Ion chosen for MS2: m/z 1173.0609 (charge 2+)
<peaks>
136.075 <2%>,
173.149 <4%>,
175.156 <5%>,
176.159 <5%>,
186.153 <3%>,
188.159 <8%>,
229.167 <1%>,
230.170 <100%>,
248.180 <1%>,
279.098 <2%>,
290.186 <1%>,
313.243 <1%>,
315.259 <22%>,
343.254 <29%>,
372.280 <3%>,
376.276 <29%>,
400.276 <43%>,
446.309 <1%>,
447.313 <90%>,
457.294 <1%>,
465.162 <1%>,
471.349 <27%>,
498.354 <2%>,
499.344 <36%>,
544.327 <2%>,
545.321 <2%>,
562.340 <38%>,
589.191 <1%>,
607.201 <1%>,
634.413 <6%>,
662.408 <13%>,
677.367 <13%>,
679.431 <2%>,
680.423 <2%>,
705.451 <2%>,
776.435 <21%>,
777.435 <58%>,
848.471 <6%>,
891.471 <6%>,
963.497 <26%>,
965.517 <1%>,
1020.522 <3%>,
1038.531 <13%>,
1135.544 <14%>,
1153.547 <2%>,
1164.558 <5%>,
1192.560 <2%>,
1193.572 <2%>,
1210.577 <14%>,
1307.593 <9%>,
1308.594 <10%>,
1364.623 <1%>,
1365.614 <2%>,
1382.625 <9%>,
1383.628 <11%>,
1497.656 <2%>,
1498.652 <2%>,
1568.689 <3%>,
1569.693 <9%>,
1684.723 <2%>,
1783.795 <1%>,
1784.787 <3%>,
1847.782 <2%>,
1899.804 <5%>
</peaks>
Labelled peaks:
376.276 → y1 +K[+229.1629]
447.313 → y2 +A
562.340 → y3 +D
677.367 → y4 +D
776.435 → y5 +V
1038.531 → y7 +FD
1153.547 → y8 +D
1210.577 → y9 +G
1382.625 → y11 +GD
1497.656 → y12 +D
1568.689 → y13 +A
343.254 → b1 +[+229.1629]-L
400.276 → b2 +G
499.344 → b3 +V
662.408 → b4 +Y
777.435 → b5 +D
848.471 → b6 +A
963.497 → b7 +D
1020.522 → b8 +G
1135.544 → b9 +D
1192.560 → b10 +G
1307.593 → b11 +D
1569.693 → b13 +FD
1783.795 → b15 +VD
544.327 → y3-H2O
1364.623 → y11-H2O
315.259 → a1
372.280 → a2
471.349 → a3
634.413 → a4
1164.558 → precursor-NH3++
279.098 → internal YD
465.162 → internal YDAD
136.075 → immonium Y
230.170 → whole tag
1193.572 → b10 isotope
1308.594 → b11 isotope
1383.628 → y11 isotope
1498.652 → y12 isotope
Shortlist:
#1 [+229.1629]-LGVYDADGDGDFDVDDAK[+229.1629]	very strong, 99%
Modified residues: a TMT 6/10/11-plex tag on the N-terminus and a TMT 6/10/11-plex tag on K18; Molecular formula: C96[13C]8H155N21[15N]2O38; Precursor error: -1.7 ppm; Neutral mass: 2344.107 Da; Order not fixed by the main ion series: F12-D13

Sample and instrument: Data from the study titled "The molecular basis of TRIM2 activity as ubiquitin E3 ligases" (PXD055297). Species listed for the study: Homo sapiens and Mus musculus. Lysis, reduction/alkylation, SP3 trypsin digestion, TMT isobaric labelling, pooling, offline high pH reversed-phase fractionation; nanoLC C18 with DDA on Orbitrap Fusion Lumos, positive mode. Experimental condition: method: TMT isobaric labelling, high pH reversed-phase fractionation, nanoLC-MS/MS DDA; fraction: fraction 7. Enzymatic digestion was performed using trypsin. Fragmentation: HCD.